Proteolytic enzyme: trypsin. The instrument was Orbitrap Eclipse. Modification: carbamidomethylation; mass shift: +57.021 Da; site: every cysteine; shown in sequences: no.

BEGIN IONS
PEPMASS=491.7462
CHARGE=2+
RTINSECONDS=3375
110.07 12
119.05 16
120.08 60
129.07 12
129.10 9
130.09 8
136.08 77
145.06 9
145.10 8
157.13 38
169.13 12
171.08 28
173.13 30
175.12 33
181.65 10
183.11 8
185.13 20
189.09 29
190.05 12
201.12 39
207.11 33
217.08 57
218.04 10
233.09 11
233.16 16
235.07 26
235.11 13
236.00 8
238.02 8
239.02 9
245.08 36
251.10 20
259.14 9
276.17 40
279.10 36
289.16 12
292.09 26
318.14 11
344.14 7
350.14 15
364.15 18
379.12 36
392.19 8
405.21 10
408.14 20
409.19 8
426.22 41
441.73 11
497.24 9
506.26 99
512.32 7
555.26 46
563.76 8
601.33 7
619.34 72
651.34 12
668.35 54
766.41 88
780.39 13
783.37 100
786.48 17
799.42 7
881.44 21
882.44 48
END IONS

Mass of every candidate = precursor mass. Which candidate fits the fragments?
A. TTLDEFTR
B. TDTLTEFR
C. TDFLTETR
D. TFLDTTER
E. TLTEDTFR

C. The matched b and y ions number 4 for A, 4 for B, 9 for C, 4 for D and 2 for E.

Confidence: confident
Fragment annotation: y(1) at 175.12, y(2) at 276.17, y(3) at 405.21, y(4) at 506.26, y(5) at 619.34, y(6) at 766.41, y(7) at 881.44, b(2) at 217.08, b(3) at 364.15, y(2)-NH3 at 259.14, y(5)-H2O at 601.33, a(2) at 189.09, immonium F at 120.08
Probably co-isolated: IAYDEVDIEHNR/3 at m/z 491.90, with b(2) at 185.13, y(2) at 289.16, y(3) at 426.22, y(4) at 555.26, y(5) at 668.35, y(6) at 783.37, y(7) at 882.44